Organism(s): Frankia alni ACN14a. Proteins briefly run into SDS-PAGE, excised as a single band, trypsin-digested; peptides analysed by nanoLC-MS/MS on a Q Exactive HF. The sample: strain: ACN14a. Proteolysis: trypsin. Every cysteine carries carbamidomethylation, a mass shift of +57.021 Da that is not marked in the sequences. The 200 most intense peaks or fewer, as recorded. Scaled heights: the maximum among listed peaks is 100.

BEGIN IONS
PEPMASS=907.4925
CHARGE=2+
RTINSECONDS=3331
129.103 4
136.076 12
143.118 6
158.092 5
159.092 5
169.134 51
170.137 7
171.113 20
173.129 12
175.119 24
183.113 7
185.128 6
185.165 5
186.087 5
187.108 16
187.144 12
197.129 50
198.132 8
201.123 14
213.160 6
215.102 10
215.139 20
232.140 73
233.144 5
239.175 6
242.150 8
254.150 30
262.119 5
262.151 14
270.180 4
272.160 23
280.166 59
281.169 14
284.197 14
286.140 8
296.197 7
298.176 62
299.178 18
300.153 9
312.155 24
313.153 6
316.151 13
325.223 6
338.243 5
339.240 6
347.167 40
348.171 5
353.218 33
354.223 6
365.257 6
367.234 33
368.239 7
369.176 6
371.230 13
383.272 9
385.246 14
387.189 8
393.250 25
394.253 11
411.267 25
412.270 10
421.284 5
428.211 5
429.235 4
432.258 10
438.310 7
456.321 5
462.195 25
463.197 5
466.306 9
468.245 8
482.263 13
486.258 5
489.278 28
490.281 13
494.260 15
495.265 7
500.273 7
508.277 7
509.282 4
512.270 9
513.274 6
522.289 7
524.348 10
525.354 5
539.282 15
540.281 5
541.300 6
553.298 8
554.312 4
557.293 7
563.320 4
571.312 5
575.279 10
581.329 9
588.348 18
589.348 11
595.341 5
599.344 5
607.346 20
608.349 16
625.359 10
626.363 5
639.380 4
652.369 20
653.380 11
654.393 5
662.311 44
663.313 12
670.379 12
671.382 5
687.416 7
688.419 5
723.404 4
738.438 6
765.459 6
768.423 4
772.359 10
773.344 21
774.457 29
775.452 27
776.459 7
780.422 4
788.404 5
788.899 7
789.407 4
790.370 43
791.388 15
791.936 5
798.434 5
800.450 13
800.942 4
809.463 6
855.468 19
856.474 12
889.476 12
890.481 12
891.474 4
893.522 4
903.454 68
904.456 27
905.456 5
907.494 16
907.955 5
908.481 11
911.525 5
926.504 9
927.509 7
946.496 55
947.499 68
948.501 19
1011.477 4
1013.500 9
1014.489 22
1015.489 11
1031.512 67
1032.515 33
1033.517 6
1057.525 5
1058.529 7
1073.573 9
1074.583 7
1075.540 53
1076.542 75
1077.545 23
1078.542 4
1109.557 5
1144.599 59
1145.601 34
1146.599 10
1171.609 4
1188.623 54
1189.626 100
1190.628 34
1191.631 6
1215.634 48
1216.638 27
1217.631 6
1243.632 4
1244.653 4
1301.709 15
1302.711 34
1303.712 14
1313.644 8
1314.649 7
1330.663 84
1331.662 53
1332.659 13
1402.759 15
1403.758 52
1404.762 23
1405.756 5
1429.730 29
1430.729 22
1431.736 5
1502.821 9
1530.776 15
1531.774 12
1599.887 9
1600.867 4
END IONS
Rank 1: IGLTVDALQIQSIDDGR (90%)
Modifications: none | Formula: C77H132N22O28 | Intensity explained: 39% | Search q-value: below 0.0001 | Species: Frankia alni | Neutral mass: 1812.970 Da | Order not shown by the fragments: I1-G2
Assigned peaks: 175.119 is y1+, 232.140 is y2+, 347.167 is y3+, 462.195 is y4+, 575.279 is y5+, 662.311 is y6+, 790.370 is y7+, 903.454 is y8+, 1031.512 is y9+, 1144.599 is y10+, 1215.634 is y11+, 1330.663 is y12+, 1429.730 is y13+, 1530.776 is y14+, 171.113 is b2+, 284.197 is b3+, 385.246 is b4+, 599.344 is b6+, 670.379 is b7+, 911.525 is b9+, 158.092 is y1-NH3+, 772.359 is y7-H2O+, 773.344 is y7-NH3+, 1013.500 is y9-H2O+, 1014.489 is y9-NH3+, 1313.644 is y12-NH3+, 367.234 is b4-H2O+, 466.306 is b5-H2O+, 581.329 is b6-H2O+, 652.369 is b7-H2O+, 143.118 is a2+, 254.150 is internal GLT-H2O, 272.160 is internal GLT, 286.140 is internal VDA, 300.153 is internal DAL, 316.151 is internal TVD, 371.230 is internal GLTV, 387.189 is internal TVDA, 428.211 is internal DALQ, 429.235 is internal LTVD, 233.144 is y2+ isotope, 348.171 is y3+ isotope, 368.239 is b4-H2O+ isotope, 463.197 is y4+ isotope, 663.313 is y6+ isotope, 671.382 is b7+ isotope, 904.456 is y8+ isotope, 905.456 is y8+ 2nd isotope, 1015.489 is y9-NH3+ isotope, 1032.515 is y9+ isotope, 1033.517 is y9+ 2nd isotope, 1145.601 is y10+ isotope, 1146.599 is y10+ 2nd isotope, 1216.638 is y11+ isotope, 1217.631 is y11+ 2nd isotope, 1314.649 is y12-NH3+ isotope, 1331.662 is y12+ isotope, 1332.659 is y12+ 2nd isotope, 1430.729 is y13+ isotope, 1431.736 is y13+ 2nd isotope, 1531.774 is y14+ isotope
Apparently also in the isolation window: DVPVTIIEGDSVVGGISR (2+, m/z 906.99): 215.102 is b2+, 262.151 is y2+, 312.155 is b3+, 432.258 is y4+, 489.278 is y5+, 512.270 is b5+, 588.348 is y6+, 625.359 is b6+, 687.416 is y7+, 738.438 is b7+, 889.476 is y9+, 946.496 is y10+, 1075.540 is y11+, 1188.623 is y12+, 1301.709 is y13+, 1402.759 is y14+